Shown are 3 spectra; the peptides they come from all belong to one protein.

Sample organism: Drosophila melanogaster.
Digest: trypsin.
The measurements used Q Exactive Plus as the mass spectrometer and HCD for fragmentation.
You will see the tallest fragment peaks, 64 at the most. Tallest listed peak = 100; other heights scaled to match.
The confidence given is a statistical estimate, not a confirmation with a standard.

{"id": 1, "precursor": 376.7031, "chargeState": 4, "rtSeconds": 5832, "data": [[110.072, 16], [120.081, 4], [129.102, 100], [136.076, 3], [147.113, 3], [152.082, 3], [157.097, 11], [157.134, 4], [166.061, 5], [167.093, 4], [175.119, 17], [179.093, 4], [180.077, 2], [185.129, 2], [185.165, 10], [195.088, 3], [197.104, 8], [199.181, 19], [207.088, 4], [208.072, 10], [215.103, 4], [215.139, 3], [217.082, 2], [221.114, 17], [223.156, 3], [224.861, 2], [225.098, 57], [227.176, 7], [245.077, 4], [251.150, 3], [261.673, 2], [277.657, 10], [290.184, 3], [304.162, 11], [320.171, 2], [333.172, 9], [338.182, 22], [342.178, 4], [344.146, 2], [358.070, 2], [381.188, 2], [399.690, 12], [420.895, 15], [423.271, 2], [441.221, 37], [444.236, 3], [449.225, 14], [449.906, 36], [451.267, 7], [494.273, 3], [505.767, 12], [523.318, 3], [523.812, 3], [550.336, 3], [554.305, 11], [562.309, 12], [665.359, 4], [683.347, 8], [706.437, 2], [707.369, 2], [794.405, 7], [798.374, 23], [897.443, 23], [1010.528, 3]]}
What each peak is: 175.119 -> y1+ +R; 304.162 -> y2+ +E; 441.221 -> y3+ +H; 221.114 -> y3++; 554.305 -> y4+ +I; 277.657 -> y4++; 683.347 -> y5+ +E; 342.178 -> y5++; 798.374 -> y6+ +D; 399.690 -> y6++; 897.443 -> y7+ +V; 449.225 -> y7++; 1010.528 -> y8+ +I; 505.767 -> y8++; 562.309 -> y9++ +I; 420.895 -> y10+++ +H; 449.906 -> y11+++ +S; 157.097 -> b2+ +GV; 381.188 -> b4+ +SH; 494.273 -> b5+ +I; 333.172 -> y5-H2O++; 129.102 -> a2+; 197.104 -> int SH-CO; 199.181 -> int II-CO; 207.088 -> int SH-H2O; 215.103 -> int VD; 217.082 -> int DE-CO; 223.156 -> int HI-CO; 225.098 -> int SH; 227.176 -> int II; 245.077 -> int DE; 251.150 -> int HI; 320.171 -> int SHI-H2O; 338.182 -> int SHI; 344.146 -> int VDE; 451.267 -> int SHII; 110.072 -> immonium H
ID: GVSHIIVDEIHER
Match confidence: confident, 99%

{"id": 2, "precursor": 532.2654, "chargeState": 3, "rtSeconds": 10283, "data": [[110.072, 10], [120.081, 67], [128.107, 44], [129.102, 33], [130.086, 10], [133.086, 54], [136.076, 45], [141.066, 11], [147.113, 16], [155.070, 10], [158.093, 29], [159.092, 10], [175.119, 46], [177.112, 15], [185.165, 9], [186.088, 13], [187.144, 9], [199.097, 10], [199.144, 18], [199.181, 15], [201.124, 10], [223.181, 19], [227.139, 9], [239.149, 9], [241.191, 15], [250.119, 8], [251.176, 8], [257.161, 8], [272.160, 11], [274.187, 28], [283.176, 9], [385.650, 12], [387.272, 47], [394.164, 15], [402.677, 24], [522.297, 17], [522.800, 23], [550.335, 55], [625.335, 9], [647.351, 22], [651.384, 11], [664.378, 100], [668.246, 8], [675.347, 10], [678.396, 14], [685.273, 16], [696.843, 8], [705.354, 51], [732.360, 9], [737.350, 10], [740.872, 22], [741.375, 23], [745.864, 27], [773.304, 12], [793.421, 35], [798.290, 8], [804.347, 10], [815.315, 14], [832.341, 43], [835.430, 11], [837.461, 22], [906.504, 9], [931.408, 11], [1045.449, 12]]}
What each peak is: 175.119 -> y1+ +R; 274.187 -> y2+ +V; 387.272 -> y3+ +L; 550.335 -> y4+ +Y; 664.378 -> y5+ +N; 705.354 -> y10++; 740.872 -> y11++ +A; 186.088 -> b2+ +NA; 685.273 -> b5+ +C(nem)RD; 832.341 -> b6+ +F; 931.408 -> b7+ +V; 1045.449 -> b8+ +N; 257.161 -> y2-NH3+; 647.351 -> y5-NH3+; 696.843 -> y10-NH3++; 732.360 -> y11-NH3++; 668.246 -> b5-NH3+; 815.315 -> b6-NH3+; 158.093 -> a2+; 804.347 -> a6+; 120.081 -> immonium F; 136.076 -> immonium Y; 741.375 -> y11++ isotope
ID: NAC(nem)RDFVNYLVR
Match confidence: confident, 99%

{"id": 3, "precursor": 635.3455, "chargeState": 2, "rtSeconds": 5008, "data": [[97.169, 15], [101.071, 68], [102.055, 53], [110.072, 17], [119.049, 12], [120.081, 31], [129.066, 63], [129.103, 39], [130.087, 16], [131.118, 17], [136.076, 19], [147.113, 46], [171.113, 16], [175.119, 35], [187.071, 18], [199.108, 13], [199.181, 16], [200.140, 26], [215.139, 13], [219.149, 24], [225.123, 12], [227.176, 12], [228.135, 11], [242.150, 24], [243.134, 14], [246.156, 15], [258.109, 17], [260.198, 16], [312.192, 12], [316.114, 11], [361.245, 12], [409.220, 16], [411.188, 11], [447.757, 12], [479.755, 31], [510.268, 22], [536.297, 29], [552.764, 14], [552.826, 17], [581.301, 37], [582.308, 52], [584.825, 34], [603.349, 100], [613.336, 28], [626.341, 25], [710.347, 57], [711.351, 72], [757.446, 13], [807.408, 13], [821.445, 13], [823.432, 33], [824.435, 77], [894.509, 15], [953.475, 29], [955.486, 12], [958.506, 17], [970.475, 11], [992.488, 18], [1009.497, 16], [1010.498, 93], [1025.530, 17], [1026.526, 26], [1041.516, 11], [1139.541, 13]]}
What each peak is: 147.113 -> y1+ +K; 260.198 -> y2+ +I; 361.245 -> y3+ +T; 821.445 -> y7+; 958.506 -> y8+ +H; 479.755 -> y8++; 536.297 -> y9++ +L; 584.825 -> y10++ +P; 199.108 -> b2+ +TP; 312.192 -> b3+ +L; 1010.498 -> b9+; 129.103 -> y1-H2O+; 130.087 -> y1-NH3+; 757.446 -> y7-CH4SO+; 894.509 -> y8-CH4SO+; 447.757 -> y8-CH4SO++; 552.826 -> y10-CH4SO++; 992.488 -> b9-H2O+; 171.113 -> a2+; 603.349 -> parent-CH4SO++; 626.341 -> parent-H2O++; 102.055 -> immonium E; 110.072 -> immonium H
ID: TPLHEM(ox)ALTIK
Match confidence: confident, 99%
Another precursor seems to contribute: GAEGELEATYAR, 2+, precursor 633.80. Ions: 129.066 -> b2+; 175.119 -> y1+; 246.156 -> y2+; 258.109 -> b3+; 409.220 -> y3+; 510.268 -> y4+; 581.301 -> y5+; 710.347 -> y6+; 823.432 -> y7+; 1009.497 -> y9+

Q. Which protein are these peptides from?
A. Dosage compensation regulator mle (mle, P24785).

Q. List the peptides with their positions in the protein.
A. NACRDFVNYLVR (59-70), GVSHIIVDEIHER (500-512), TPLHEMALTIK (800-810).

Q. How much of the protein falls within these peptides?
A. 36 of 1293 residues (3%).